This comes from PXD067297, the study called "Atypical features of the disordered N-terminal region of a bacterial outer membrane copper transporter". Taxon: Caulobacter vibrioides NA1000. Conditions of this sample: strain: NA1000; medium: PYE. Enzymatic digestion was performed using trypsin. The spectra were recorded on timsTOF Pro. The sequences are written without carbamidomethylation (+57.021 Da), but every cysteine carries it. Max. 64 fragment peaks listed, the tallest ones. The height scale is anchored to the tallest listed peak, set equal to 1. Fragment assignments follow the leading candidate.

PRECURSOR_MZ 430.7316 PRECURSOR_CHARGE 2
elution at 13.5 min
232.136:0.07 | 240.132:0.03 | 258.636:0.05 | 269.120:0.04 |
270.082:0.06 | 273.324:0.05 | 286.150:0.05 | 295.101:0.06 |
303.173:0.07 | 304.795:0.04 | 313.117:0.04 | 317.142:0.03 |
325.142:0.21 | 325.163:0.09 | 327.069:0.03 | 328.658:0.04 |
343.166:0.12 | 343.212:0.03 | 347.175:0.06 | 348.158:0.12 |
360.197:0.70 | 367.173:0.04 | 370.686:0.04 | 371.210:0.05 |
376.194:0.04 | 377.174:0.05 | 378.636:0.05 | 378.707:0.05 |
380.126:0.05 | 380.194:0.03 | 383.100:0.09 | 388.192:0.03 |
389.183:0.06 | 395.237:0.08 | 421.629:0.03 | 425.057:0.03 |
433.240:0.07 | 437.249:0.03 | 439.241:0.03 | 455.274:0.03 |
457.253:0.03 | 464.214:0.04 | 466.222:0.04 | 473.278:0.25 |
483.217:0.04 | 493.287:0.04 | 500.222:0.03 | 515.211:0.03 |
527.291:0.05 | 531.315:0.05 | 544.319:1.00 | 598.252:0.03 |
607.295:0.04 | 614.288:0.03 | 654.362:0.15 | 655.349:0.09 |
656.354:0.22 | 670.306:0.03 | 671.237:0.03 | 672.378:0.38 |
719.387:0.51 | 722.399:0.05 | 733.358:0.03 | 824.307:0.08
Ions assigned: 303.173 [y2 +QR] | 360.197 [y3 +G] | 473.278 [y4 +I] | 544.319 [y5 +A] | 672.378 [y6 +Q] | 317.142 [b3 +STQ] | 286.150 [y2-NH3] | 343.166 [y3-NH3] | 527.291 [y5-NH3] | 655.349 [y6-NH3] | 378.707 [y7-NH3^2+]
Peptide candidates:
1. STQAIGQR [99%]
Mods: none | Formula: C34H61N13O13 | Calculated mass: 859.4512 Da | Error: -2.9 ppm | Bond coverage: 5 of 7 | Organism: Caulobacter vibrioides | Order taken from the database: S1-T2, Q7-R8